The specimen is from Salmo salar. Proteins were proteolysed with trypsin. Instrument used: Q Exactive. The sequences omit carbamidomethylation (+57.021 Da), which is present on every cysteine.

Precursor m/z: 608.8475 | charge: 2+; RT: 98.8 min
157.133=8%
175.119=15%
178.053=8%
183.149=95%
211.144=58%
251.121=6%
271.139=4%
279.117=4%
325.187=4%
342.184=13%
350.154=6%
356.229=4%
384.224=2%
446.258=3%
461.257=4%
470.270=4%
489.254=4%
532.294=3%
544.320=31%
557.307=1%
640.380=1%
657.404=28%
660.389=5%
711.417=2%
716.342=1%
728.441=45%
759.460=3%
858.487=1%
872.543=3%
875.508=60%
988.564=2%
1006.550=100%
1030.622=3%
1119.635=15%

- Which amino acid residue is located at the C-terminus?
  Arginine, R.

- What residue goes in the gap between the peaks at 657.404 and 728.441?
  Here the gap is 71.037, a match for alanine (A) with its residue mass of 71.037.

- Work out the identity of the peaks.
  175.12 y1, 544.32 y5, 657.40 y6, 728.44 y7, 875.51 y8, 1006.55 y9, 1119.64 y10, 211.14 b2, 342.18 b3, 489.25 b4, 356.23 y3-NH3, 470.27 y4-NH3, 640.38 y6-NH3, 711.42 y7-NH3, 858.49 y8-NH3, 183.15 a2, 461.26 a4, 251.12 internal MF-CO, 271.14 internal GNV, 279.12 internal MF, 350.15 internal MFA, 384.22 internal LGNV

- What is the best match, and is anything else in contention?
  PIMFALGNVVR, very high, 99%

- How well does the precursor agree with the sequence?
  The m/z should be 608.8472 in theory, so the error is +0.5 ppm.

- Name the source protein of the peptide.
  Apolipoprotein B-100 (LOC106571178, A0A1S3M854), residues 430 to 440.

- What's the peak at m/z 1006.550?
  m/z 1006.550 is due to y9, that is, the last 9 residues (MFALGNVVR), charge 1+.

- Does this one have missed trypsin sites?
  No missed sites.